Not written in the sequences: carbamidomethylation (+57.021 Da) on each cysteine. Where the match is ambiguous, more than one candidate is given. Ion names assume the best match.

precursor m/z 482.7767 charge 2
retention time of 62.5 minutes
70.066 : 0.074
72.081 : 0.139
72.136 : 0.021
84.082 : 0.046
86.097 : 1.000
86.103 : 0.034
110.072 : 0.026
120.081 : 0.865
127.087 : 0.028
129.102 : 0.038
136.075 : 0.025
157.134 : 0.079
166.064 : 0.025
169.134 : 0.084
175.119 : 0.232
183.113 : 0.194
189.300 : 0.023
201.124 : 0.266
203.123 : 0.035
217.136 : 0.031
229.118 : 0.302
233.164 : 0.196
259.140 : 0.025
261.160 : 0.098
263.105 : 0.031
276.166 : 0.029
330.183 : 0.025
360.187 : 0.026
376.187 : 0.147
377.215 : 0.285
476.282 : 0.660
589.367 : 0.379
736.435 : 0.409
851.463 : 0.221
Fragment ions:
V immonium: 72.081
L/I immonium: 86.097
F immonium: 120.081
y1: 175.119
a2: 201.124
b2: 229.118
int. FL-CO: 233.164
y2-NH3: 259.140
int. FL: 261.160
int. DF: 263.105
y2: 276.166
y3-NH3: 360.187
b3: 376.187
y3: 377.215
y4: 476.282
y5: 589.367
y6: 736.435
y7: 851.463
Leading candidate: LDFLVTTR
How sure: 0.99
Other possibilities: nothing close
Theoretical neutral mass: 963.5389 Da
Precursor error: -0.1 ppm
Intensity explained: 87%
Backbone bonds with an ion: 7 of 7
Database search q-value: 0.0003
Protein match: Uncharacterized protein (DPMN_121837, A0A9D4GQT9)
Residues: 670-677
Precursor neutral mass: 963.539 Da

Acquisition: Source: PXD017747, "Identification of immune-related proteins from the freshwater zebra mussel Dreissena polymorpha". Taxon: Dreissena polymorpha. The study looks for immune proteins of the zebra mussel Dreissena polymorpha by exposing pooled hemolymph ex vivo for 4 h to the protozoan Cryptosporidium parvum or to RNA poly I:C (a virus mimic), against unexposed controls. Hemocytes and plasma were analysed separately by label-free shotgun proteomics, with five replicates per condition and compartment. Protein cleavage by trypsin. Analysis was carried out on Q Exactive HF.